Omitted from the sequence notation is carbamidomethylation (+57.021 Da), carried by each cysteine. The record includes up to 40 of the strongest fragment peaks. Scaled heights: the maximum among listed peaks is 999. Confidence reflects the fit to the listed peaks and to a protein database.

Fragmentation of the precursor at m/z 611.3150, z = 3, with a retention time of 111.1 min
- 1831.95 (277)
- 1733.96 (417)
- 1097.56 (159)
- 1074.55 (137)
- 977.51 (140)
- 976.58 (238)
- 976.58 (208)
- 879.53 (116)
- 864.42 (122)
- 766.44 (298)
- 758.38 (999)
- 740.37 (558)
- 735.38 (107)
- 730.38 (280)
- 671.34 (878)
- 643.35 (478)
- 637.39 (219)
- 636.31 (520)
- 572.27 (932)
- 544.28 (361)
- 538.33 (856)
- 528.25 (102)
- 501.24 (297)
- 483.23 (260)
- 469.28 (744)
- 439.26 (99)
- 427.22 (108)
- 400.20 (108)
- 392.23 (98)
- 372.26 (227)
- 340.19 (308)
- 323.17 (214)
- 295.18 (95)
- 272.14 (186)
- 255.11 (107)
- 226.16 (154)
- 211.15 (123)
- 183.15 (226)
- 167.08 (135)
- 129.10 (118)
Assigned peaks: 372.26 [y3 +PKK]; 636.31 [y5 +PS(+79.97)]; 735.38 [y6 +V]; 864.42 [y7 +E]; 977.51 [y8 +L]; 1074.55 [y9 +P]; 272.14 [b2 +RD]; 400.20 [b3 +Q]; 501.24 [b4 +T]; 572.27 [b5 +A]; 671.34 [b6 +V]; 758.38 [b7 +S]; 1097.56 [b10 +PLE]; 129.10 [y1-H2O]; 538.33 [y5-H3PO4]; 637.39 [y6-H3PO4]; 766.44 [y7-H3PO4]; 879.53 [y8-H3PO4]; 976.58 [y9-H3PO4]; 255.11 [b2-NH3]; 483.23 [b4-H2O]; 740.37 [b7-H2O]; 730.38 [b14-H3PO4++]; 544.28 [a5]; 226.16 [int PK]
Rank 1: RDQTAVSPLEVPS(+79.97)PKK (prob. 99%)
Modified residues: phosphorylation on S13
Chemical formula: C76H131N22O28P
Share of listed intensity explained: 70%
Backbone bonds with an ion: 11 of 15
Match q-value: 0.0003
Precursor neutral mass: 1830.923 Da
Order not shown by the fragments: R1-D2, P12-S13, P14-K16

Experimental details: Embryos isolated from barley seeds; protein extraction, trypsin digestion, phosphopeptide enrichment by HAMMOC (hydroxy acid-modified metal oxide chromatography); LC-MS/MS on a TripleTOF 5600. The sample: organism: Hordeum vulgare; material: seed embryo; extract: phosphopeptide enrichment (HAMMOC). Proteins were digested with trypsin. The mass spectrometer used for acquisition was TripleTOF 5600.